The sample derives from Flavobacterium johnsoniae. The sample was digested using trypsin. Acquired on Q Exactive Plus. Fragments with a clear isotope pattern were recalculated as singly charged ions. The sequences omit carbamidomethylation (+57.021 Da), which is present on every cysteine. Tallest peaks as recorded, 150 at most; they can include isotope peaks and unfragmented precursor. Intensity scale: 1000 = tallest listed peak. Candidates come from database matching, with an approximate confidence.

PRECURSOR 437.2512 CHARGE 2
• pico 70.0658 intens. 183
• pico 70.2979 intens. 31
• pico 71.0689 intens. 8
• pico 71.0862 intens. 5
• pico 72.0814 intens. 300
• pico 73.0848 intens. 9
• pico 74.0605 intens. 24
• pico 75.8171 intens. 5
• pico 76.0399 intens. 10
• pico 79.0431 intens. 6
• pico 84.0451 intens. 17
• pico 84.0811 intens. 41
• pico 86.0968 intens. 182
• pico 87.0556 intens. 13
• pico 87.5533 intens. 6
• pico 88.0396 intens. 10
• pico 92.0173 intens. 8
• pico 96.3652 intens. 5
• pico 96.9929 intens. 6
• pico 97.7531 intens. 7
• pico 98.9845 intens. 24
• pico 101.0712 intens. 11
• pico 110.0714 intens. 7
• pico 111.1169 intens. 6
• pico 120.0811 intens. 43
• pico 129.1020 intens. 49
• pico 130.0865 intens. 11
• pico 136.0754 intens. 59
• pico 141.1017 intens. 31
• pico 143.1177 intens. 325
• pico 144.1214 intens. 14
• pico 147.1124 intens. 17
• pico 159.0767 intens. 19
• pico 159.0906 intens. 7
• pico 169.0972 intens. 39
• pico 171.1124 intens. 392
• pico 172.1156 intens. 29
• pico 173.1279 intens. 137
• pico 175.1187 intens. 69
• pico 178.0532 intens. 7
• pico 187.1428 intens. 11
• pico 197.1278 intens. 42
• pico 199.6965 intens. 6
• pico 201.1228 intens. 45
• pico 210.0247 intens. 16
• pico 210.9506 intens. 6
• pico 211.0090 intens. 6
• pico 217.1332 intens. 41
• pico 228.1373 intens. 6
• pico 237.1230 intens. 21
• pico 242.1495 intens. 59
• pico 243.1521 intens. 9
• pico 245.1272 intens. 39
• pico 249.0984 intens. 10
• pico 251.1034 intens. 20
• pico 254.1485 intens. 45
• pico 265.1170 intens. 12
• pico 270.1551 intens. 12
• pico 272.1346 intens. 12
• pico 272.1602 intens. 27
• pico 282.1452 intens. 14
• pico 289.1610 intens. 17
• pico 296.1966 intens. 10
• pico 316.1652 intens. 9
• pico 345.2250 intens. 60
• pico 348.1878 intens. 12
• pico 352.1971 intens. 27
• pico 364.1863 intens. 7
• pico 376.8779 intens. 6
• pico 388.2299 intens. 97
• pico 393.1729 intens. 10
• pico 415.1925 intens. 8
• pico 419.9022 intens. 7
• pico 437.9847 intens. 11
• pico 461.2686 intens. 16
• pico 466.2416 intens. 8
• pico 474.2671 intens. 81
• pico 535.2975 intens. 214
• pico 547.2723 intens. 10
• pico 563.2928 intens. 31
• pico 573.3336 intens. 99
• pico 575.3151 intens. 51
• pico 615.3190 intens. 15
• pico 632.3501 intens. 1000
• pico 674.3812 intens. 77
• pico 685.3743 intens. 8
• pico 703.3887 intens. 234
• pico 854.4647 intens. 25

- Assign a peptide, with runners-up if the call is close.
  * AVAPFVNR [99%]

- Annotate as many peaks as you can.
  - y5, 632.35
- b2, 171.11
- a2, 143.12
- Imm-V, 72.08
- y6, 703.39
- y4, 535.30
- Imm-P, 70.07
- y3, 388.23
- y1, 175.12
- b3, 242.15
- Imm-F, 120.08
- int(PF-CO), 217.13
- int(PF), 245.13
- int(AP), 169.10
- int(AP-CO), 141.10
- b2 isotope, 172.12
- y6++, 352.20
- y2, 289.16
- y5-NH3, 615.32
- a2 isotope, 144.12
- Imm-N, 87.06
- y2-NH3, 272.13
- Imm-V isotope, 73.08
- b3 isotope, 243.15
- int(APF), 316.17
- Imm-P isotope, 71.07

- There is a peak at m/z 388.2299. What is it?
  Ion: y3. m/z: 388.2299. Corresponds to the last 3 residues (VNR), charge 1+.

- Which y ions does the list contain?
  y1, y2, y3, y4, y5 and y6.

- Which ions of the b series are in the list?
  b2 and b3.

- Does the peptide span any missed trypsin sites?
  None.